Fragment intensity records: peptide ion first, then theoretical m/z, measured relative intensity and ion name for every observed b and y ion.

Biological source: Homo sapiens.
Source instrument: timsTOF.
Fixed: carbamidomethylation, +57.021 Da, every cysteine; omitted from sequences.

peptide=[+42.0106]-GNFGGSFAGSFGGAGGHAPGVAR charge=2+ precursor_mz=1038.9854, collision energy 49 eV
1578.672;46 [b18]  1507.635;14 [b17]  1297.640;27 [y15]  1240.618;17 [y14]  1153.586;44 [y13]  1006.518;64 [y12]  949.496;29 [y11]  892.475;64 [y10]
821.438;50 [y9]  764.416;33 [y8]  709.294;45 [b7]  707.395;54 [y7]  570.336;78 [y6]  562.226;83 [b6]  499.299;100 [y5]  402.246;33 [y4]

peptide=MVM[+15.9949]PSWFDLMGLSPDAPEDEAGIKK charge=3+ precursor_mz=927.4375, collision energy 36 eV
1526.770;22 [y15]  1511.673;15 [b13]  1356.664;15 [y13]  1311.557;38 [b11]  1275.598;30 [y23^2+]  1269.632;16 [y12]  1254.536;13 [b10]  1202.080;62 [y22^2+]
1123.495;24 [b9]  1110.038;40 [y20^2+]  1057.552;11 [y10]  1016.998;40 [y19^2+]  1010.411;26 [b8]  986.515;15 [y9]  943.464;35 [y18^2+]  895.384;30 [b7]
829.409;43 [y16^2+]  763.888;42 [y15^2+]  760.420;25 [y7]  748.316;35 [b6]  678.836;40 [y13^2+]  645.393;17 [y6]  635.320;100 [y12^2+]  586.793;35 [y11^2+]
562.236;40 [b5]  529.280;56 [y10^2+]  493.761;50 [y9^2+]  475.204;52 [b4]  445.313;18 [y4]  378.152;89 [b3]  231.116;33 [b2]

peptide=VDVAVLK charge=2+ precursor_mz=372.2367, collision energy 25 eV
644.398;100 [y6]  529.371;76 [y5]  484.277;25 [b5]  430.302;57 [y4]  385.208;47 [b4]  359.265;87 [y3]  260.197;58 [y2]

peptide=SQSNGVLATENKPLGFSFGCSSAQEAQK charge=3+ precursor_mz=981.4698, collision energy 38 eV
1129.031;31 [y21^2+]  1093.513;62 [y20^2+]  1042.989;72 [y19^2+]  1008.441;46 [y9]  987.474;57 [b10]  967.984;56 [b19^2+]  761.379;25 [y7]  686.347;63 [b7]
603.310;100 [y5]  573.263;82 [b6]  475.251;59 [y4]  474.194;61 [b5]

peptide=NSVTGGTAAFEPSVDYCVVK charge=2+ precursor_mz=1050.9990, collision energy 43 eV
1699.800;25 [y16]  1484.709;15 [y13]  1413.672;18 [y12]  1342.635;26 [y11]  1318.627;30 [b14]  1195.566;39 [y10]  1132.527;14 [b12]  1066.524;56 [y9]
1035.474;100 [b11]  906.432;81 [b10]  882.439;24 [y7]  783.371;46 [y6]  759.363;50 [b9]  688.326;32 [b8]  668.344;31 [y5]  617.289;19 [b7]
516.241;46 [b6]  505.280;23 [y4]  459.220;48 [b5]  402.198;32 [b4]  345.250;35 [y3]  301.151;43 [b3]  246.181;52 [y2]

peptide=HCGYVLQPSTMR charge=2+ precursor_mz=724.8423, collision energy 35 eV
1311.618;47 [y11]  1151.588;66 [y10]  1143.525;42 [b10]  1094.566;47 [y9]  955.445;72 [b8]  931.503;90 [y8]  858.393;44 [b7]  832.435;53 [y7]
730.334;45 [b6]  719.350;60 [y6]  617.250;41 [b5]  591.292;100 [y5]  518.182;62 [b4]  298.097;43 [b2]

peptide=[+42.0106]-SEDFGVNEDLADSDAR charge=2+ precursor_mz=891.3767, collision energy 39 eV
1408.634;31 [y13]  1261.566;68 [y12]  1204.544;40 [y11]  1148.474;38 [b10]  1105.476;62 [y10]  991.433;26 [y9]  920.363;38 [b8]  862.390;52 [y8]
791.321;36 [b7]  747.363;26 [y7]  677.278;71 [b6]  634.279;64 [y6]  578.209;81 [b5]  563.242;40 [y5]  521.188;52 [b4]  448.215;62 [y4]
374.119;100 [b3]  259.092;89 [b2]  246.156;62 [y2]

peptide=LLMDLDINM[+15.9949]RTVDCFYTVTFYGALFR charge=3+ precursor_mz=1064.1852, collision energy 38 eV
1482.690;20 [y24^2+]  1359.656;60 [y22^2+]  1231.617;19 [b10]  1189.059;55 [y19^2+]  1059.489;100 [b17^2+]  1058.520;97 [y17^2+]  929.945;65 [y15^2+]  814.438;91 [b7]

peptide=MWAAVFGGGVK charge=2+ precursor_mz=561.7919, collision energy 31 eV
991.536;46 [y10]  877.403;39 [b9]  805.457;100 [y9]  734.420;40 [y8]  663.382;25 [y7]  564.314;50 [y6]  460.201;26 [b4]  417.246;50 [y5]
389.164;38 [b3]  360.224;44 [y4]  318.127;25 [b2]  303.203;44 [y3]

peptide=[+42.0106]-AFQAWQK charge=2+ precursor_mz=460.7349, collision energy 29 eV
807.415;37 [y6]  774.357;45 [b6]  660.346;49 [y5]  532.288;45 [y4]  461.251;100 [y3]  460.219;88 [b4]